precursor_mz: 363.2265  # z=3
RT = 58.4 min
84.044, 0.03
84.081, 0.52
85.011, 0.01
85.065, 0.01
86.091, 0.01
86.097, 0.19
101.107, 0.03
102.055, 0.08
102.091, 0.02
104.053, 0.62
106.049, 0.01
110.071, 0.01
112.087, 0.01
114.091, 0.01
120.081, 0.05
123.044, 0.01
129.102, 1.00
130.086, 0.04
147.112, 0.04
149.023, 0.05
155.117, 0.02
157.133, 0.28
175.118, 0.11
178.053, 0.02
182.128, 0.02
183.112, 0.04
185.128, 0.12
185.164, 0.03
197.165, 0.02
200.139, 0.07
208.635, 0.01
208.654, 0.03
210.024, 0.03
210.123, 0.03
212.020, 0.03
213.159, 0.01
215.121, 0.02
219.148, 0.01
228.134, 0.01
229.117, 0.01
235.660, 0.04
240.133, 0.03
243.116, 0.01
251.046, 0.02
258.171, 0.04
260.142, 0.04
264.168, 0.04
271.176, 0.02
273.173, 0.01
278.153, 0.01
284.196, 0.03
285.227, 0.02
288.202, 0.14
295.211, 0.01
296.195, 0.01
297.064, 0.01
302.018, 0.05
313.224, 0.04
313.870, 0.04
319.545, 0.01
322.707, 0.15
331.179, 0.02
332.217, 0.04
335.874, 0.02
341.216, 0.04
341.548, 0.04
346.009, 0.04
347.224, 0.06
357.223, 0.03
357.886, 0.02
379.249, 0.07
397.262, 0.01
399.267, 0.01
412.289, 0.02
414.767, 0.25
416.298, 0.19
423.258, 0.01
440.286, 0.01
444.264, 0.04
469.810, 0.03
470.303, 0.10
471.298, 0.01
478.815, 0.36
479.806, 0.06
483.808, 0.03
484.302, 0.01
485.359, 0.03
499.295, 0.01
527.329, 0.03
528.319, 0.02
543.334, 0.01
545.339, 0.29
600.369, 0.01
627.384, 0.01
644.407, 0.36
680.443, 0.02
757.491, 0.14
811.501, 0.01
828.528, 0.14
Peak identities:
175.118: y1+ +R
288.202: y2+ +L
416.298: y3+ +K
208.654: y3++
545.339: y4+ +E
273.173: y4++
644.407: y5+ +V
322.707: y5++
757.491: y6+ +I
379.249: y6++
828.528: y7+ +A
414.767: y7++
478.815: y8++ +K
319.545: y8+++
260.142: b2+ +MK
331.179: b3+ +A
444.264: b4+ +I
543.334: b5+ +V
271.176: y2-NH3+
399.267: y3-NH3+
200.139: y3-NH3++
527.329: y4-H2O+
264.168: y4-H2O++
627.384: y5-NH3+
811.501: y7-NH3+
469.810: y8-H2O++
470.303: y8-NH3++
243.116: b2-NH3+
357.223: prec-H2O+++
157.133: int AI-CO
185.128: int AI
185.164: int IV-CO
213.159: int IV
229.117: int VE
284.196: int AIV
313.224: int KAI
412.289: int KAIV
84.044: immonium E-H2O
84.081: immonium K-NH3
86.097: immonium L/I
101.107: immonium K
102.055: immonium E
104.053: immonium M
112.087: immonium R-NH3
Candidate sequences:
#1 MKAIVEKLR: 0.99
Molecular formula: C48H90N14O12S
Calculated monoisotopic mass: 1086.6583 Da
Mass error: -0.6 ppm
Share of listed intensity explained: 67%
Backbone bonds with an ion: 8 of 8
Protein: X-ray repair cross-complementing protein 6 (XRCC6, P12956)
Species: Homo sapiens
Order taken from the database: none

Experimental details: Species listed for the study: Homo sapiens and Mus musculus. The protein sample was treated with trypsin for digestion. Acquisition was done on Q Exactive.